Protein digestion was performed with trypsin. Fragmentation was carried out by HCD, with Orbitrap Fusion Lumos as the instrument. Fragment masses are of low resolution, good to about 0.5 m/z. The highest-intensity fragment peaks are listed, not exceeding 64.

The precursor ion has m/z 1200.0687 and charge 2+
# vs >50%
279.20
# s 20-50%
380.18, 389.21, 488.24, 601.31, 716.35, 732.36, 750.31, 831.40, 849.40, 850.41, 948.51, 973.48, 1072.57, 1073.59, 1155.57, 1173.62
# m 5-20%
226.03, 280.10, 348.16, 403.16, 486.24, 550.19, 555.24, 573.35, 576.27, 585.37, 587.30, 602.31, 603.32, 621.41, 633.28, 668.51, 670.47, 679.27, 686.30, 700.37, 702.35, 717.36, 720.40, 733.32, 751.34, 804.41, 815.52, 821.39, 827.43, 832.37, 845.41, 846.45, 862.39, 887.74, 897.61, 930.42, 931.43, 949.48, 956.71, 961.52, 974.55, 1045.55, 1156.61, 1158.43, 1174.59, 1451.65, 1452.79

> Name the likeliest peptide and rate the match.
SGEEFEAVVPQYVIDEQVTPY (near certain, 99%)

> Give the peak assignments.
- y2, 279.20
- y3, 380.18
- b4, 403.16
- b5, 550.19
- b6, 679.27
- b7-18, 732.36
- b7-18+i, 733.32
- b7, 750.31
- b7+i, 751.34
- a8, 821.39
- b8-18, 831.40
- b8-18+i, 832.37
- b8, 849.40
- b8+i, 850.41
- b9-18, 930.42
- b9, 948.51
- b9+i, 949.48
- b11-18, 1155.57
- b11-18+i, 1156.61
- b11, 1173.62
- b11+i, 1174.59
- y12, 1451.65
- y12+i, 1452.79

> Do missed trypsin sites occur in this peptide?
No, none.

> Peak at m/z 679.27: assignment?
At m/z 679.27: b6, corresponding to the first 6 residues (SGEEFE), charge 1+.

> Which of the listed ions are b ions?
b4, b5, b6, b7, b8, b9 and b11.